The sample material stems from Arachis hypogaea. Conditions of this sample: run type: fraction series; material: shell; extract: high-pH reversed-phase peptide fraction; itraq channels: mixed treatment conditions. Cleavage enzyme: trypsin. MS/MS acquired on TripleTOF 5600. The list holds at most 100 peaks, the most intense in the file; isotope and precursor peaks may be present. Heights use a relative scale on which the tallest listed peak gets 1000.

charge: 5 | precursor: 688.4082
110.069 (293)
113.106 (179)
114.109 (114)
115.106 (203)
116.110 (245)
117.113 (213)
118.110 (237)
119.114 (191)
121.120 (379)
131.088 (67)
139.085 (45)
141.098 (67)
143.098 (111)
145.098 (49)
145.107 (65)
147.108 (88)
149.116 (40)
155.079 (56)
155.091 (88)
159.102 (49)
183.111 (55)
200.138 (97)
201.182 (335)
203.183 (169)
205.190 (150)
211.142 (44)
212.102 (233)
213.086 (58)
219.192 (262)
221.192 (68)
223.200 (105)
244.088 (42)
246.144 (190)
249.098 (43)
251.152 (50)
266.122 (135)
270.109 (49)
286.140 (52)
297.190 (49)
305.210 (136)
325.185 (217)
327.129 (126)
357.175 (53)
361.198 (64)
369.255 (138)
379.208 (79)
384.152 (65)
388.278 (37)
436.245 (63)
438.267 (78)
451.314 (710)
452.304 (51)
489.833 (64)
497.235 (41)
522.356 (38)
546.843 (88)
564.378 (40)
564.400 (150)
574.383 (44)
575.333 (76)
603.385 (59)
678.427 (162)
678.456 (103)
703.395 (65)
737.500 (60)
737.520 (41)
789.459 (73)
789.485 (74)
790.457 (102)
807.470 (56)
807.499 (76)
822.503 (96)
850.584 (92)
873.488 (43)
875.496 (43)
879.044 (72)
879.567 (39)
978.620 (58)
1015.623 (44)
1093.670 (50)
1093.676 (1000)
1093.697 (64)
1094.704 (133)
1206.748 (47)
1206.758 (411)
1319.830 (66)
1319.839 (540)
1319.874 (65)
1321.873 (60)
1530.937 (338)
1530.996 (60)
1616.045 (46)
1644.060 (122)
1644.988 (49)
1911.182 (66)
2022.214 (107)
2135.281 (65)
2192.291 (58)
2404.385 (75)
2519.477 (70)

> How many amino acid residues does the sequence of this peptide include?
22 residues in total.

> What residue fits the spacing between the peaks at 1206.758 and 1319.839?
Gap 113.081: leucine or isoleucine (L/I), residue mass 113.084.

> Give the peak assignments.
y1: 451.314
y2: 564.400
y3: 678.456
y4: 807.499
y7++: 575.333
b1: 737.520
b1++: 369.255
b2: 850.584
b3++: 489.833
b4: 1093.676
b5: 1206.758
b6: 1319.839
b8: 1530.937
b9: 1644.060
b9++: 822.503
b10++: 879.044
b12: 2022.214
b13: 2135.281
b14: 2192.291
b16: 2404.385
y4-H2O: 789.485
y4-NH3: 790.457
int GP: 155.079
int LP: 211.142
int PN: 212.102
int PD: 213.086
int HQ: 266.122
int GPD: 270.109
int LPN: 325.185
int PDN: 327.129
int LQD: 357.175
int IHQ: 379.208
int GPDN: 384.152
int ILPN: 438.267
Imm-H: 110.069
intact tag: 305.210
tag reporter: 113.106
tag reporter: 114.109
tag reporter: 115.106
tag reporter: 116.110
tag reporter: 117.113
tag reporter: 118.110
tag reporter: 119.114
tag reporter: 121.120

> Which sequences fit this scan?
{"(+304.21)-K(+304.21)LQDILPNIIHQLGPDNLENLK(+304.21)": "99%"}

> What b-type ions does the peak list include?
b1, b2, b3, b4, b5, b6, b8, b9, b10, b12, b13, b14 and b16.

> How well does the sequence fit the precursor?
m/z calculated: 688.4108. Resulting error: -3.7 ppm.

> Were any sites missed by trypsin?
The peptide has 1, after K1.